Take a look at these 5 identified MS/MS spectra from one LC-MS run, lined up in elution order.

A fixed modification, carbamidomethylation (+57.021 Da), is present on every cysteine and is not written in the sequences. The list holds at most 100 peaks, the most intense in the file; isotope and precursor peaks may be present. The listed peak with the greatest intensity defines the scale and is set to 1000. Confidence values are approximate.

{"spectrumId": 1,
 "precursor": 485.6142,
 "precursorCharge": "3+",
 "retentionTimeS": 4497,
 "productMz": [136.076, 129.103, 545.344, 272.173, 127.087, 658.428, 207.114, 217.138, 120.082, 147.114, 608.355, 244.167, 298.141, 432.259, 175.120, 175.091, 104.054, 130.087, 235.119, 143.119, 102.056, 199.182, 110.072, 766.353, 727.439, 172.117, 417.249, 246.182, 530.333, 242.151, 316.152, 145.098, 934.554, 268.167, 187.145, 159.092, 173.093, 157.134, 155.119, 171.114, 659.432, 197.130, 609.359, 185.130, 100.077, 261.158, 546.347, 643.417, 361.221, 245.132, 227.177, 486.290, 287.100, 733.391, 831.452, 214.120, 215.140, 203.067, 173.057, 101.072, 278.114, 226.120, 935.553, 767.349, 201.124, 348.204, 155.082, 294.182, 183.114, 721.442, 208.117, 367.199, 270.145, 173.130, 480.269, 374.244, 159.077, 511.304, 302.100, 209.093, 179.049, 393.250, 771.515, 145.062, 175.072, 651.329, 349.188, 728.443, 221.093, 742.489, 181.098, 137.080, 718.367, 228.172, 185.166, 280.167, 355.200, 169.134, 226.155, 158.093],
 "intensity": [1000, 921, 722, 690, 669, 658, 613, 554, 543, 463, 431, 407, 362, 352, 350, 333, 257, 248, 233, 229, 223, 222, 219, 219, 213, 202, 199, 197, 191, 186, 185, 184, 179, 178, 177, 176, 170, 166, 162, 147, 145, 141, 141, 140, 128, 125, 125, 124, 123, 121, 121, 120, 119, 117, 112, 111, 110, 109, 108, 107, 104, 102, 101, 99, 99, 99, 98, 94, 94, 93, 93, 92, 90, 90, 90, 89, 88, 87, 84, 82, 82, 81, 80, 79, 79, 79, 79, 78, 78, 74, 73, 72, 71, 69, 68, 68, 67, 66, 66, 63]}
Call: ATIAYGGVLPHINK at M+1 (99%)
Modified residues: none
Monoisotopic mass: 1452.8089 Da
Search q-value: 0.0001
Species: Candida albicans
Fragment assignments: H immonium at 110.07, y1-H2O at 129.10, y1-NH3 at 130.09, Y immonium at 136.08, Y immonium isotope at 137.08, a2 at 145.10, y1 at 147.11, b2-H2O at 155.08, b2 at 173.09, y2 at 261.16, b3-H2O at 268.17, y6²⁺ at 361.22, y3 at 374.24, y4 at 511.30, y5 at 608.36, y5 isotope at 609.36, y6 at 721.44, b8 at 733.39, y9 at 934.55, y9 isotope at 935.55

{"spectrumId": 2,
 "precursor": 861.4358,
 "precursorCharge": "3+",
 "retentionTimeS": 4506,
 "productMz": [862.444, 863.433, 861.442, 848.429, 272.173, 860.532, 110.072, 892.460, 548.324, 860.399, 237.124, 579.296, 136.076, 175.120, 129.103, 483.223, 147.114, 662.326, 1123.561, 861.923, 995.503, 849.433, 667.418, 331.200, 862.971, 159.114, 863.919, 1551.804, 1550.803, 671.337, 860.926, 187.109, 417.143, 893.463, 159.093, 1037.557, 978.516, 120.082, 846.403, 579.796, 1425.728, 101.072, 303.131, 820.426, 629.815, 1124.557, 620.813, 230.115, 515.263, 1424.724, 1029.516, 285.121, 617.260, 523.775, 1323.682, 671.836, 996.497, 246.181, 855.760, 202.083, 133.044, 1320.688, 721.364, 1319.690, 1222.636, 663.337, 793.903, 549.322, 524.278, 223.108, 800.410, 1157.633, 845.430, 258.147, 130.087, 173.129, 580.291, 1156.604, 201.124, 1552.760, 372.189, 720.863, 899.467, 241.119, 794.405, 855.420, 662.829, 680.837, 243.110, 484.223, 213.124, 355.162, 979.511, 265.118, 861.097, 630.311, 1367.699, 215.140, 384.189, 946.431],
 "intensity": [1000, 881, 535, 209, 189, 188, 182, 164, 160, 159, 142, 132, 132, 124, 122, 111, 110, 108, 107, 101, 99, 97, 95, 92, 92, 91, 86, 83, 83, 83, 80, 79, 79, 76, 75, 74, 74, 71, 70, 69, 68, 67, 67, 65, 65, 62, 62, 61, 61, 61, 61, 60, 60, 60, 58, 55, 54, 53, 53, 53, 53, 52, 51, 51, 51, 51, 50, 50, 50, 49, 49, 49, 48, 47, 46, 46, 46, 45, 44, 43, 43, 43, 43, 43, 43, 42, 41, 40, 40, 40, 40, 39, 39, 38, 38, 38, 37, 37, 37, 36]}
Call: RTFTTVADHQTTVQFPVYQGER at M+1 (90%)
Modified residues: none
Monoisotopic mass: 2580.2721 Da
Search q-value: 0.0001
Species: Candida albicans
Fragment assignments: Q immonium at 101.07, H immonium at 110.07, F immonium at 120.08, Y immonium at 136.08, y1 at 175.12, b9²⁺ at 515.26, b10²⁺ at 579.30, b10²⁺ isotope at 579.80, b11-H2O²⁺ at 620.81, b11²⁺ at 629.82, b11²⁺ isotope at 630.31, b12-H2O²⁺ at 671.34, b12-H2O²⁺ isotope at 671.84, b13-H2O²⁺ at 720.86, b13-NH3²⁺ at 721.36, b14²⁺ at 793.90, b14²⁺ isotope at 794.41, y14²⁺ at 845.43, y7 at 848.43, y7 isotope at 849.43, p-NH3³⁺ at 855.42, p-NH3³⁺ isotope at 855.76, p³⁺ at 861.10, b8 at 892.46, b8 isotope at 893.46, y8 at 995.50, b9 at 1029.52, y9 at 1123.56, y9 isotope at 1124.56, y10 at 1222.64, y11 at 1323.68, y12 at 1424.72, y12 isotope at 1425.73

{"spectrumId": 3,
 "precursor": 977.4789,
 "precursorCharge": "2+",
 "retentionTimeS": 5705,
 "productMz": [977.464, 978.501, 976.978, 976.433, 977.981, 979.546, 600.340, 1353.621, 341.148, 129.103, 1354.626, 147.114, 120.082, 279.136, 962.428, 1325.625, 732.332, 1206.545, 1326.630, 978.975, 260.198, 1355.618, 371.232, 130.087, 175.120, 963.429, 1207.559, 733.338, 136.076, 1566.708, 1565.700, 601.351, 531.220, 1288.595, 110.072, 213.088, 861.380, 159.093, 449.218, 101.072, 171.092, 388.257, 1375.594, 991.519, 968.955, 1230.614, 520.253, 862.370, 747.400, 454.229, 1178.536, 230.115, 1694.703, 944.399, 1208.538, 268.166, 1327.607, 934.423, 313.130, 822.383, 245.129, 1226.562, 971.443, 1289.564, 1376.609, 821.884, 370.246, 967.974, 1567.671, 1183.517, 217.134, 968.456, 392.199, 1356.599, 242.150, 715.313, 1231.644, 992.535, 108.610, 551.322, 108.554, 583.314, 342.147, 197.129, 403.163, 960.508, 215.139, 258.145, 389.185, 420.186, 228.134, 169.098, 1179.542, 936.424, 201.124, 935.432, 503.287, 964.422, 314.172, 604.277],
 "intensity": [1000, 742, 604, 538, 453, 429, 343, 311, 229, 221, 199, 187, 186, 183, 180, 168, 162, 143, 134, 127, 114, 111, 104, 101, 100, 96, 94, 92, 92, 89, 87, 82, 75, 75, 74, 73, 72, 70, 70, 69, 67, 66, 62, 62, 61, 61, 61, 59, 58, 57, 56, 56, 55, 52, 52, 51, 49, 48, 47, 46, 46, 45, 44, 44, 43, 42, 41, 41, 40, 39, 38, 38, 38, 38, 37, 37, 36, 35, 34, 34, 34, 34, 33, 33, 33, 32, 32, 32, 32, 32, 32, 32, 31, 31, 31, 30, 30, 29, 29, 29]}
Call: RYEAPDETPFFPDQLK at M+1 (99%)
Modified residues: none
Monoisotopic mass: 1951.9316 Da
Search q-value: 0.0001
Species: Candida albicans
Fragment assignments: Q immonium at 101.07, F immonium at 120.08, y1-H2O at 129.10, y1-NH3 at 130.09, Y immonium at 136.08, y1 at 147.11, y2 at 260.20, internal PDQ at 341.15, y3-H2O at 370.25, y3-NH3 at 371.23, y3 at 388.26, internal PFF at 392.20, b3 at 449.22, internal PDQL at 454.23, y4 at 503.29, b4 at 520.25, y5-NH3 at 583.31, y5 at 600.34, internal PFFPD at 604.28, b6-NH3 at 715.31, b6 at 732.33, b6 isotope at 733.34, y6 at 747.40, b7 at 861.38, b8-H2O at 944.40, b8 at 962.43, b8 isotope at 963.43, p-H2O²⁺ at 967.97, p-NH3²⁺ at 968.46, p-NH3²⁺ isotope at 968.96, p²⁺ at 976.98, y8 at 991.52, b10 at 1206.55, b10 isotope at 1207.56, a11 at 1325.63, a11 isotope at 1326.63, b11 at 1353.62, b11 isotope at 1354.63, b11 2nd isotope at 1355.62, b13 at 1565.70, b13 isotope at 1566.71

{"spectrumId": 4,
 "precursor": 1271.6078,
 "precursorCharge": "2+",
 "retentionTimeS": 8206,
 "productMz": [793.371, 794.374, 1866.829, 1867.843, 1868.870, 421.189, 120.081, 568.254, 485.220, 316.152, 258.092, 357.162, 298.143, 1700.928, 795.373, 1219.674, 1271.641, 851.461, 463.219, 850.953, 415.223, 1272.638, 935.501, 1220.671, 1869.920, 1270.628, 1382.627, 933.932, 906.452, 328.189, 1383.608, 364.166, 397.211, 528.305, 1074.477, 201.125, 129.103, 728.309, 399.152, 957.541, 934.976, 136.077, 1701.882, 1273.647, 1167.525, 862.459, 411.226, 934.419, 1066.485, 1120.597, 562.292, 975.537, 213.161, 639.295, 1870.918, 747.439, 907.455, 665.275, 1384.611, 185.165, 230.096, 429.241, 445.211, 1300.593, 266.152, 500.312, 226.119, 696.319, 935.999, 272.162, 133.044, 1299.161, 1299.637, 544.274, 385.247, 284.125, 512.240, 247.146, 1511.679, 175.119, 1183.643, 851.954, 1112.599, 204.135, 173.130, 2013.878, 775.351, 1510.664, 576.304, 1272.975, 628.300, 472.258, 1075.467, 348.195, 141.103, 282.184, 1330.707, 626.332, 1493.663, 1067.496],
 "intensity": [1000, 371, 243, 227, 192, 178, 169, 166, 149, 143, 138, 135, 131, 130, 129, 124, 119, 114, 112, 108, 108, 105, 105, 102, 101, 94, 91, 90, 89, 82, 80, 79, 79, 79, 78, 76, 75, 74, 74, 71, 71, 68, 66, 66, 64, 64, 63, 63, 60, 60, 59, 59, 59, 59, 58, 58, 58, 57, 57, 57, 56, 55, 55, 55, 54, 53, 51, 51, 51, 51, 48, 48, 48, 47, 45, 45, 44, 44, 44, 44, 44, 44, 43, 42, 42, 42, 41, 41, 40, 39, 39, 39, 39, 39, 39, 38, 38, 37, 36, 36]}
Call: VLDSLFPCVQGGTTCIPGAFGCGK at M+1 (99%)
Modified residues: only the fixed ones
Monoisotopic mass: 2540.1862 Da
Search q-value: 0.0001
Species: Candida albicans
Fragment assignments: F immonium at 120.08, y1-H2O at 129.10, C(cam) immonium at 133.04, a2 at 185.17, y2 at 204.14, b2 at 213.16, internal PGA at 226.12, internal LDS-H2O at 298.14, internal LDS at 316.15, b3 at 328.19, internal SLF at 348.20, internal PCV at 357.16, y3 at 364.17, b4-H2O at 397.21, b4 at 415.22, y4 at 421.19, internal DSLF at 463.22, internal PCVQ at 485.22, a5 at 500.31, b5 at 528.31, y5 at 568.25, y6 at 639.30, y7 at 696.32, y8 at 793.37, y8 isotope at 794.37, y8 2nd isotope at 795.37, y9 at 906.45, y9 isotope at 907.46, y18²⁺ at 933.93, y10 at 1066.49, y10 isotope at 1067.50, y11 at 1167.53, y14 at 1382.63, y15-NH3 at 1493.66, y15 at 1510.66, y15 isotope at 1511.68, y18 at 1866.83, y18 isotope at 1867.84, y19 at 2013.88

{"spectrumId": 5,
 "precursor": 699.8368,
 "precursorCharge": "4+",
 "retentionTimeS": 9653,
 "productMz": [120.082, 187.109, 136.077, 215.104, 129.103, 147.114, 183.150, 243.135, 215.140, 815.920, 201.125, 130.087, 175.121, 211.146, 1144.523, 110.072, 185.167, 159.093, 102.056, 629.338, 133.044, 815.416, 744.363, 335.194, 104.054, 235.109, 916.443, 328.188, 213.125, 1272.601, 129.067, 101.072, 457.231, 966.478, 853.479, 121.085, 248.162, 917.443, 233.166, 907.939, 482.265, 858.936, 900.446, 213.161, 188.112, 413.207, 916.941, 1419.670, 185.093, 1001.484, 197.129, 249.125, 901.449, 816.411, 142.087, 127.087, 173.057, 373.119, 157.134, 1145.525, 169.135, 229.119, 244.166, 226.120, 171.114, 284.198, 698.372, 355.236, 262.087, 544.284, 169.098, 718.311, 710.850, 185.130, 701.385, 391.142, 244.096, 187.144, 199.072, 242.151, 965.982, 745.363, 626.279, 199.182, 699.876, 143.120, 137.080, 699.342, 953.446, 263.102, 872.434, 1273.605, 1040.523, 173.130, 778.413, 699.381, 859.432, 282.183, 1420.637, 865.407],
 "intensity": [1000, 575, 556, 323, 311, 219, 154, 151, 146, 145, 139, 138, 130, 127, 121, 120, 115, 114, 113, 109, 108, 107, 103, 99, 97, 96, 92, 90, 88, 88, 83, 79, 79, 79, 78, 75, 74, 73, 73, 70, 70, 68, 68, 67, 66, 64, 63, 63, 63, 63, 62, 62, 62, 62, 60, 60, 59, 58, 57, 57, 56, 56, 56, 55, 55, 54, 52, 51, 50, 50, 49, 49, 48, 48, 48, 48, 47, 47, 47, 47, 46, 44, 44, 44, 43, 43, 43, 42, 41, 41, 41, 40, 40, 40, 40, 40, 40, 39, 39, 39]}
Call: DVIECTFVDSPLFKDEGVDFFSTK at M+1 (99%)
Modified residues: only the fixed ones
Monoisotopic mass: 2794.3048 Da
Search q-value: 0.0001
Species: Candida albicans
Fragment assignments: E immonium at 102.06, F immonium at 120.08, F immonium isotope at 121.09, y1-H2O at 129.10, y1-NH3 at 130.09, C(cam) immonium at 133.04, y1 at 147.11, y3-H2O²⁺ at 159.09, internal PL-CO at 183.15, internal SP at 185.09, internal VI-CO at 185.17, a2 at 187.11, a2 isotope at 188.11, internal PL at 211.15, internal VI at 213.16, b2 at 215.10, internal IE-CO at 215.14, internal FS at 235.11, internal IE at 243.14, y2 at 248.16, internal TF at 249.13, internal CT at 262.09, internal DF at 263.10, b3 at 328.19, y3 at 335.19, y7-H2O²⁺ at 413.21, b4 at 457.23, y4 at 482.27, y5 at 629.34, b6 at 718.31, y6 at 744.36, y6 isotope at 745.36, y14²⁺ at 815.42, y14²⁺ isotope at 815.92, y15²⁺ at 858.94, y15²⁺ isotope at 859.43, y8 at 900.45, y8 isotope at 901.45, y16-NH3²⁺ at 907.94, y16²⁺ at 916.44, y16²⁺ isotope at 916.94, y16²⁺ 2nd isotope at 917.44, y17²⁺ at 965.98, y17²⁺ isotope at 966.48, y10 at 1144.52, y10 isotope at 1145.53, y12 at 1419.67

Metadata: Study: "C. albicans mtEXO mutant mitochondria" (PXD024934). Sampled organism(s): Candida albicans. Conditions of this sample: material: isolated mitochondria; extract: FASP trypsin digest. Enzyme: trypsin. Measured on LTQ Orbitrap Elite (HCD).